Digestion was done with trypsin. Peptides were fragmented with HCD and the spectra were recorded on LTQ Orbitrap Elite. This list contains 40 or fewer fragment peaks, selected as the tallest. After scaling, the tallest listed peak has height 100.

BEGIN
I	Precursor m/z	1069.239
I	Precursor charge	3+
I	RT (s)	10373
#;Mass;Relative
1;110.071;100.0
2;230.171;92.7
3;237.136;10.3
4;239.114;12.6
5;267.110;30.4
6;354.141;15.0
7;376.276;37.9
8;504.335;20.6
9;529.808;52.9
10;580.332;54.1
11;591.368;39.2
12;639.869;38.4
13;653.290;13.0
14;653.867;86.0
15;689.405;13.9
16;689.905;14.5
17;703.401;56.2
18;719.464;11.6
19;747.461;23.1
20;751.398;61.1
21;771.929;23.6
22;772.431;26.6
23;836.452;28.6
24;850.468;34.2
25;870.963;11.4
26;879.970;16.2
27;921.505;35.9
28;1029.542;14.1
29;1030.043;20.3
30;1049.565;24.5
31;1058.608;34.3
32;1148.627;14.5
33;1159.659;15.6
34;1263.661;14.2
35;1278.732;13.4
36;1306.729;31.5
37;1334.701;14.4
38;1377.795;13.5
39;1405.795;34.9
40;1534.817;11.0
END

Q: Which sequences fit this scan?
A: [TMT6plex]-C[Carbamidomethyl]K[TMT6plex]PVN[Deamidated]TFVHESLADVQAVC[Carbamidomethyl]SQK[TMT6plex]
Estimated probability: 0.95
Other candidates: none in contention

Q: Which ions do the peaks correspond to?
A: 376.276 -> y1; 504.335 -> y2; 591.368 -> y3; 751.398 -> y4; 850.468 -> y5; 921.505 -> y6; 1049.565 -> y7; 1148.627 -> y8; 1263.661 -> y9; 1334.701 -> y10; 1534.817 -> y12; 747.461 -> b2; 1058.608 -> b5; 529.808 -> b5++; 1159.659 -> b6; 580.332 -> b6++; 1306.729 -> b7; 653.867 -> b7++; 1405.795 -> b8; 703.401 -> b8++; 771.929 -> b9++; 836.452 -> b10++; 879.970 -> b11++; 1029.542 -> b14++; 870.963 -> b11-H2O++; 719.464 -> a2; 1278.732 -> a7; 1377.795 -> a8; 237.136 -> internal VH; 239.114 -> internal HE-CO; 267.110 -> internal HE; 354.141 -> internal HES; 110.071 -> immonium H; 230.171 -> intact tag; 772.431 -> b9++ 13C; 1030.043 -> b14++ 13C